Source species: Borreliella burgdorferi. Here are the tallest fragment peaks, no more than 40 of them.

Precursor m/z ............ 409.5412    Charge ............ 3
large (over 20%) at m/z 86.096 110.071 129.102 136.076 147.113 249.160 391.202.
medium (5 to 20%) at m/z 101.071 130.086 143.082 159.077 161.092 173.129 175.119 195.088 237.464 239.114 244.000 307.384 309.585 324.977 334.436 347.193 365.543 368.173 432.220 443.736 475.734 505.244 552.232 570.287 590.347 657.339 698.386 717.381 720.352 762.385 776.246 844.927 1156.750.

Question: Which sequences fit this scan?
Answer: LYSTKENPM[Oxidation]K (0.99)

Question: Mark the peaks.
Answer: 147.11 y1 | 391.20 y3 | 505.24 y4 | 762.39 y6 | 432.22 y7^2+ | 475.73 y8^2+ | 129.10 y1-H2O | 130.09 y1-NH3 | 570.29 y5-CH4SO | 698.39 y6-CH4SO | 443.74 y8-CH4SO^2+ | 249.16 a2 | 86.10 imm(L/I) | 136.08 imm(Y)

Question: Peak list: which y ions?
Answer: y1, y3, y4, y6, y7 and y8.

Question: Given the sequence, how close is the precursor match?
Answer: The calculated m/z equals 409.5410; accordingly, the error equals +0.4 ppm.

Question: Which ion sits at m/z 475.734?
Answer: Peak at m/z 475.734, assigned y8^2+: the last 8 residues (STKENPMK), charge 2+.